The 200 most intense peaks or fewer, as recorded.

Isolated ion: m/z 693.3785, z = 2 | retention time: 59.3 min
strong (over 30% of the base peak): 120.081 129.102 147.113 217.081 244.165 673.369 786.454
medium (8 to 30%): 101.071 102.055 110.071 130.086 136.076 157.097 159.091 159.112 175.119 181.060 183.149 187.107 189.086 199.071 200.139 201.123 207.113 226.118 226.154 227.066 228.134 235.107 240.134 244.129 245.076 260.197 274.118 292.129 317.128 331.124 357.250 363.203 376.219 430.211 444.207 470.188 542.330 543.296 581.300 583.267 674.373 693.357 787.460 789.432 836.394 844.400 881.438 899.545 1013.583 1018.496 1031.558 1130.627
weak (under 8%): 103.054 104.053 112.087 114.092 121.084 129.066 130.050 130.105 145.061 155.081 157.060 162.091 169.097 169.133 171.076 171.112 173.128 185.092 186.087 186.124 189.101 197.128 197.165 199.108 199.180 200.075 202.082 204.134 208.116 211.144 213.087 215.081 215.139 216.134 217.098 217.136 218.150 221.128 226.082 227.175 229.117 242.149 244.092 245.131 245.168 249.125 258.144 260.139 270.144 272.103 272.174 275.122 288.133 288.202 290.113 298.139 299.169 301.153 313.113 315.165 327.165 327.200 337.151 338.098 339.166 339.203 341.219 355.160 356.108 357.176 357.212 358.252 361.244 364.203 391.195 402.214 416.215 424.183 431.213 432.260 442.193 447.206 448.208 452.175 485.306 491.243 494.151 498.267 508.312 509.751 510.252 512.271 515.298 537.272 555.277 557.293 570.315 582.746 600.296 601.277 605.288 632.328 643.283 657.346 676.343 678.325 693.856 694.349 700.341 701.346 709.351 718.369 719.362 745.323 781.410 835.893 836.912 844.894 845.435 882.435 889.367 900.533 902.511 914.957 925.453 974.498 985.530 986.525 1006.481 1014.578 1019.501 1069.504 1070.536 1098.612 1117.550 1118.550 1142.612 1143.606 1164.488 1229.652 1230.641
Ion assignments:
147.113  y1 +K
244.165  y2 +P
357.250  y3 +L
485.306  y4 +Q
542.330  y5 +G
673.369  y6 +M
786.454  y7 +I
899.545  y8 +I
1013.583  y9 +N
1142.612  y10 +E
1229.652  y11 +S
157.097  b2 +GV
244.129  b3 +S
600.296  b6 +ENI
130.086  y1-NH3
226.154  y2-H2O
226.118  b3-H2O
355.160  b4-H2O
470.188  b5-NH3
583.267  b6-NH3
129.102  a2
216.134  a3
299.169  int. GQL
313.113  int. SEN-H2O
317.128  int. MGQ
331.124  int. SEN
339.166  int. ENI-H2O
339.203  int. QLP
341.219  int. NII
357.176  int. ENI
430.211  int. IMGQ
444.207  int. SENI
101.071  Imm-Q
102.055  Imm-E
104.053  Imm-M
130.105  a2 M+1
245.168  y2 M+1
358.252  y3 M+1
431.213  int. IMGQ M+1
674.373  y6 M+1
787.460  y7 M+1
1014.578  y9 M+1
1143.606  y10 M+1
Putative peptide: GVSENIIMGQLPK (confidence 99%)
Molecular formula: C60H104N16O19S; Error: +2.9 ppm; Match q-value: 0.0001

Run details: The sample under study is from Drosophila melanogaster. Digested with trypsin. The measurements used Q Exactive as the mass spectrometer and HCD for fragmentation.